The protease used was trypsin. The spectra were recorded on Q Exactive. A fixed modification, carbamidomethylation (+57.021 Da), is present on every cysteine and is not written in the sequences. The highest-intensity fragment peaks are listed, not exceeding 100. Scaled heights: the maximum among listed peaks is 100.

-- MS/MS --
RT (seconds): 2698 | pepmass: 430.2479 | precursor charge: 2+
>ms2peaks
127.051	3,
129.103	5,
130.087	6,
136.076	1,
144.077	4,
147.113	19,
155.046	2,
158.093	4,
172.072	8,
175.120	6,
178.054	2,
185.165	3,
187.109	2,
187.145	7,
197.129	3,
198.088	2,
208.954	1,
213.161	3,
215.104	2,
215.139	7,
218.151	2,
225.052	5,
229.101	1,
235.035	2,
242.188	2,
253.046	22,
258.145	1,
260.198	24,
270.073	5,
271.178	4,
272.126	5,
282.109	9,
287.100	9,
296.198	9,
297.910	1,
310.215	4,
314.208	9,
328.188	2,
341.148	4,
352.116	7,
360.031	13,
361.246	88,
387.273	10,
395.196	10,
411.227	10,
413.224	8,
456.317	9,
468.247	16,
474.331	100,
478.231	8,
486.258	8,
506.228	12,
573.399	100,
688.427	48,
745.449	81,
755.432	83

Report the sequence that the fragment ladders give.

A precursor at m/z 430.2479 with charge 2+ means a neutral mass of 858.481 Da.

y-ion ladder, read starting at the C-terminus, from H2O plus a proton (19.018):
y1 147.113: +128.095 = K
y2 260.198: +113.085 = L/I
y3 361.246: +101.048 = T
y4 474.331: +113.085 = L/I
y5 573.399: +99.068 = V
y6 688.427: +115.028 = D
y7 745.449: +57.022 = G
Whole peptide (MH+) minus the last y ion: 114.04 = N

b ladder (N-terminus first), start = proton (1.007):
b2 172.072: +171.065 = possibly G + N
b3 287.100: +115.028 = D

The sequence assigned to this spectrum is NGDVITIK, and its computed mass is 858.481 Da. The steps do not tell L from I, so the letters chosen there are not shown by the ladders.

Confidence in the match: 99%
Annotated peaks: 129.103 -> y1-H2O, 130.087 -> y1-NH3, 144.077 -> a2, 147.113 -> y1, 155.046 -> b2-NH3, 172.072 -> b2, 185.165 -> internal VI-CO, 187.109 -> internal DV-CO, 187.145 -> internal IT-CO, 197.129 -> internal IT-H2O, 213.161 -> internal VI, 215.104 -> internal DV, 215.139 -> internal IT, 242.188 -> y2-H2O, 260.198 -> y2, 270.073 -> b3-NH3, 272.126 -> internal GDV, 287.100 -> b3, 296.198 -> internal VIT-H2O, 314.208 -> internal VIT, 328.188 -> internal DVI, 361.246 -> y3, 456.317 -> y4-H2O, 474.331 -> y4, 573.399 -> y5, 688.427 -> y6, 745.449 -> y7